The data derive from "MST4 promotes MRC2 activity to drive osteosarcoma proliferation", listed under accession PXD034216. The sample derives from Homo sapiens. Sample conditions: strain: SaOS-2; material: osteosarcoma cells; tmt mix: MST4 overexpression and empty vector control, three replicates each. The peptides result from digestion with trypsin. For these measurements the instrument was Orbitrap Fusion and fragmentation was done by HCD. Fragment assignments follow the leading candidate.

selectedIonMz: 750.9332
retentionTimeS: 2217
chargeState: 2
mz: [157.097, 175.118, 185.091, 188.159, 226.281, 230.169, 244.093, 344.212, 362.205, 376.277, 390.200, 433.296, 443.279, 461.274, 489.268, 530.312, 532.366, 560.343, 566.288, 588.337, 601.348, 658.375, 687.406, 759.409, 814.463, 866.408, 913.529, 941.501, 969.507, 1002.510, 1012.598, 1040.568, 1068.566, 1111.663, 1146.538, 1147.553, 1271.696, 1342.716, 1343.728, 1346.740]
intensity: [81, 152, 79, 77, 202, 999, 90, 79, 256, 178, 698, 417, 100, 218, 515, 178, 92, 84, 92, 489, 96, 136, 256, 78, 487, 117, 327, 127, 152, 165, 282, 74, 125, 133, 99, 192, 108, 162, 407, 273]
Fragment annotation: {"y1": 376.277, "y2": 433.296, "y3": 532.366, "y7": 814.463, "y8": 913.529, "y9": 1012.598, "y10": 1111.663, "b1": 390.200, "b2": 489.268, "b3": 588.337, "b4": 687.406, "b8": 969.507, "b9": 1068.566, "a1": 362.205, "a2": 461.274, "a3": 560.343, "a8": 941.501, "a9": 1040.568, "int VG": 157.097, "whole tag": 230.169}
Sequence: [TMT6plex]-C[Carbamidomethyl]VVVGD[Dehydrated]GAVGK[TMT6plex]
Probability: 0.85
PTMs: a TMT 6/10/11-plex tag on the N-terminus, carbamidomethylation on C1, dehydration on D6 and a TMT 6/10/11-plex tag on K11; Calculated mass: 1499.8536 Da; Mass error: -1.2 ppm; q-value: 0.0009; Measured neutral mass: 1499.852 Da; Stretches of unproven order: G5-A8